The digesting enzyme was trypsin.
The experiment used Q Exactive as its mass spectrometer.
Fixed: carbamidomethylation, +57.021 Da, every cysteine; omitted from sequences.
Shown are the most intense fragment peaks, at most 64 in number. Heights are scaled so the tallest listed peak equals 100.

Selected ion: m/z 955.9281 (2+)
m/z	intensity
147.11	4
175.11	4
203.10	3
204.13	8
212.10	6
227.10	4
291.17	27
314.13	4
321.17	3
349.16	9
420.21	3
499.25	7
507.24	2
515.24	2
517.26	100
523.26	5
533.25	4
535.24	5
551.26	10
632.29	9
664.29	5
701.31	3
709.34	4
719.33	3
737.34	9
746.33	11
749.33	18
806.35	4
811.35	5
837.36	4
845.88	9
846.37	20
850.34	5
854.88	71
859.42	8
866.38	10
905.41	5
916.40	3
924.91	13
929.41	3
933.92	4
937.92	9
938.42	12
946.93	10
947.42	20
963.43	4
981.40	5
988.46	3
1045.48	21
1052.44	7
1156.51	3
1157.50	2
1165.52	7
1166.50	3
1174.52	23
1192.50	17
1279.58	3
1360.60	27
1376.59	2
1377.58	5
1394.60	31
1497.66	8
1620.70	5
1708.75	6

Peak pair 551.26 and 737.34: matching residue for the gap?
With a residue mass of 186.08, tryptophan (W) matches the gap of 186.08.

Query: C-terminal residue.
Lysine, symbol K.

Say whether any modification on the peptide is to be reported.
Nope.

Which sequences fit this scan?
1) TTPNHWEGEINDPESGK (99%)

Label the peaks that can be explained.
147.11 → y1
175.11 → a2
203.10 → b2
204.13 → y2
212.10 → int. PN
227.10 → int. PE
291.17 → y3
314.13 → int. PES
349.16 → int. PNH
420.21 → y4
499.25 → y5-H2O
517.26 → y5
523.26 → a5
533.25 → b5-H2O
535.24 → int. PNHW
551.26 → b5
632.29 → y6
664.29 → int. PNHWE
709.34 → a6
719.33 → b6-H2O
737.34 → b6
746.33 → y7
749.33 → y13++
806.35 → y14++
845.88 → y15-H2O++
846.37 → y15-NH3++
854.88 → y15++
859.42 → y8
866.38 → b7
905.41 → y16++
946.93 → p-H2O++
947.42 → p-NH3++
988.46 → y9
1045.48 → y10
1052.44 → b9
1156.51 → y11-H2O
1157.50 → y11-NH3
1165.52 → b10
1174.52 → y11
1360.60 → y12
1376.59 → b12-H2O
1377.58 → b12-NH3
1394.60 → b12
1497.66 → y13
1620.70 → b14
1708.75 → y15

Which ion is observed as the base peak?
Peak at m/z 517.26, assigned y5: the last 5 residues (PESGK), charge 1+.

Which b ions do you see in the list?
b2, b5, b6, b7, b9, b10, b12 and b14.